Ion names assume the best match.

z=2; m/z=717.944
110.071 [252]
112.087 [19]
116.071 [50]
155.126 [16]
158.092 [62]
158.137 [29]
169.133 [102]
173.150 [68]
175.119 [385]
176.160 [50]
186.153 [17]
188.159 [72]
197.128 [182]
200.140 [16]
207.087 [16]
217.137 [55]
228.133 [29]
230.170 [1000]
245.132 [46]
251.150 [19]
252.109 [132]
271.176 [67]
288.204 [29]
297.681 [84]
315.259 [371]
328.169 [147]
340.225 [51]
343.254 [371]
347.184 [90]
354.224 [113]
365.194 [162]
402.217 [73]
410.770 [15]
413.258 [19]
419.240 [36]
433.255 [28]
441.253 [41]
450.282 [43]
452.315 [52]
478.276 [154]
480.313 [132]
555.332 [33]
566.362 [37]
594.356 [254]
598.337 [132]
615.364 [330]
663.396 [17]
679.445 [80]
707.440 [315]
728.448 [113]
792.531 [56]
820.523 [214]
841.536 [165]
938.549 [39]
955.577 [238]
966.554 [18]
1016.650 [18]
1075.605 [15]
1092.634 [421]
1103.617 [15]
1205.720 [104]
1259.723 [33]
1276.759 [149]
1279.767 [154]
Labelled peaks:
175.119,y1
288.204,y2
419.240,y3
615.364,y5
728.448,y6
841.536,y7
955.577,y8
1092.634,y9
343.254,b1
480.313,b2
594.356,b3
707.440,b4
820.523,b5
410.770,b5++
1016.650,b7
158.092,y1-NH3
271.176,y2-NH3
402.217,y3-NH3
598.337,y5-NH3
938.549,y8-NH3
1075.605,y9-NH3
450.282,b6-H2O++
315.259,a1
452.315,a2
566.362,a3
679.445,a4
792.531,a5
169.133,int(PV-CO)
197.128,int(PV)
200.140,int(NL-CO)
217.137,int(ML-CO)
228.133,int(NL)
245.132,int(ML)
252.109,int(HN)
328.169,int(PVM)
365.194,int(HNL)
441.253,int(IPVM)
478.276,int(HNLI)
110.071,imm. H
112.087,imm. R-NH3
230.170,cleaved tag
Top hit: (tmt)-IHNLIPVMLR
Posterior probability: 99%
Calculated mass: 1433.8744 Da; Cleavages seen: 8 of 9; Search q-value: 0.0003; Protein match: Atypical kinase COQ8A, mitochondrial (COQ8A, Q8NI60); Protein's organism: Homo sapiens; Order taken from the database: P6-V7

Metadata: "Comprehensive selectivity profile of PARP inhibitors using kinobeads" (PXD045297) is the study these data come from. Sample organism: Homo sapiens. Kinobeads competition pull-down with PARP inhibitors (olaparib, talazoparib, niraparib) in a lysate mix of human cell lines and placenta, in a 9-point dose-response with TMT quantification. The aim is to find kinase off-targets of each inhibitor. Protease used: trypsin.